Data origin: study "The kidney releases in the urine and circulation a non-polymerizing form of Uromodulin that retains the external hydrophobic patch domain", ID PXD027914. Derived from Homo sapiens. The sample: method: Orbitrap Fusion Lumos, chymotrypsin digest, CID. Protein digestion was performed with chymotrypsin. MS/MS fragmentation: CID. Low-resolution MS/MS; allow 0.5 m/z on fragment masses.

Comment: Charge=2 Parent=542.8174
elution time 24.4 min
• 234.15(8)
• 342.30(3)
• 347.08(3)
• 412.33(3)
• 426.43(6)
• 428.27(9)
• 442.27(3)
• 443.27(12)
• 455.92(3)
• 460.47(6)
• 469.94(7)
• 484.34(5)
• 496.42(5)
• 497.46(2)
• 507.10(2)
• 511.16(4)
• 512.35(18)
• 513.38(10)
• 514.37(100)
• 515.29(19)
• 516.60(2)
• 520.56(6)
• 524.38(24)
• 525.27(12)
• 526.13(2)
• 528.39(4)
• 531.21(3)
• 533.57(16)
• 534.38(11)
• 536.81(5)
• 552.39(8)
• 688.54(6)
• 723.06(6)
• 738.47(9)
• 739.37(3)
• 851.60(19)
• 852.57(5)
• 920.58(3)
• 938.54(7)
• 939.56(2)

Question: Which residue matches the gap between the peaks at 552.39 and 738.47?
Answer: Gap 186.08: tryptophan (W), residue mass 186.08.

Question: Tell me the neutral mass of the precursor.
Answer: 1083.620 Da [(m/z − 1.00728) × 2].

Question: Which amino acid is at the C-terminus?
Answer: Glutamine (Q).

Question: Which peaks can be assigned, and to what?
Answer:
* 234.15 = y2
* 347.08 = y3
* 514.37 = y8++
* 342.30 = b3
* 552.39 = b5
* 738.47 = b6
* 851.60 = b7
* 938.54 = b8
* 920.58 = b8-H2O
* 524.38 = a5
* 739.37 = b6 13C
* 852.57 = b7 13C
* 939.56 = b8 13C

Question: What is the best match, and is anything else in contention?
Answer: GRKPIWLSQ (confident)

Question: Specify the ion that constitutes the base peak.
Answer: For m/z 514.37, the assignment is y8++: the last 8 residues (RKPIWLSQ), charge 2+.

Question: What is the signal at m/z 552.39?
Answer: The ion b5 accounts for m/z 552.39: the first 5 residues (GRKPI), charge 1+.

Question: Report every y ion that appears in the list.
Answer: y2, y3 and y8.

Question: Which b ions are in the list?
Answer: b3, b5, b6, b7 and b8.